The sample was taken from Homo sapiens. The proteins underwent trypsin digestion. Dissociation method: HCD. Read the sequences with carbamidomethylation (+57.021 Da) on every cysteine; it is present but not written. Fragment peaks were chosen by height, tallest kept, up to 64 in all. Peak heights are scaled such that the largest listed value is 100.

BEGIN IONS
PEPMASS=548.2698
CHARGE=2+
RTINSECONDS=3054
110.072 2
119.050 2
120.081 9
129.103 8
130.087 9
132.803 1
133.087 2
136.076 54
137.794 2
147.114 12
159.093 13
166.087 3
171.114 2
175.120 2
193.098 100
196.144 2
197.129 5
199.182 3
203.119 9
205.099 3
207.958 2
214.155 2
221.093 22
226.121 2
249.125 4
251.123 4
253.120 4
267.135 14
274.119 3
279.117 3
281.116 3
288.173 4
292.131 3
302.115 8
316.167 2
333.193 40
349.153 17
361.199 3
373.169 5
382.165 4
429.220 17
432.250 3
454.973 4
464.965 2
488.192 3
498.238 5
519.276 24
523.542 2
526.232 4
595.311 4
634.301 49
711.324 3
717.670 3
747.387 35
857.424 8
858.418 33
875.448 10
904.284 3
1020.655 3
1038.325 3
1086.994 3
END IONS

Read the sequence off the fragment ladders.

Since the precursor at m/z 548.2698 has charge 2+, its neutral mass is 1094.525 Da.

y series, C-terminal end first, starting from the mass of water plus a proton (19.018):
y1 147.114: +128.096 = K
y2 333.193: +186.079 = W
y3 519.276: +186.083 = W
y4 634.301: +115.025 = a mass that would fit D
y5 747.387: +113.086 = L/I
y6 875.448: +128.061 = Q
What is left from the last y ion to MH+: 220.08 = possibly G + Y

b-ion ladder, read starting at the N-terminus, from a single proton (1.007):
b2 221.093: +220.086 = possibly G + Y
b3 349.153: +128.060 = Q

These singly charged ions give only part of the sequence: [220.086 Da]QL[115.025 Da]WWK. Leu and Ile weigh the same, so both are written L.

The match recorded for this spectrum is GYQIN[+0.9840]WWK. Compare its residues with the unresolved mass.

- GY: calculated 220.085, observed 220.086
- N[+0.9840]: calculated 115.027, observed 115.025
The whole peptide comes to 1094.519 Da, against 1094.525 measured.

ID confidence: confident
Assigned peaks: 129.103 [y1-H2O], 130.087 [y1-NH3], 136.076 [immonium Y], 147.114 [y1], 159.093 [immonium W], 193.098 [a2], 221.093 [b2], 274.119 [int. N[+0.9840]W-CO], 292.131 [int. YQ], 302.115 [int. N[+0.9840]W], 316.167 [y2-NH3], 333.193 [y2], 349.153 [b3], 373.169 [int. WW], 488.192 [int. N[+0.9840]WW], 519.276 [y3], 634.301 [y4], 747.387 [y5], 858.418 [y6-NH3], 875.448 [y6]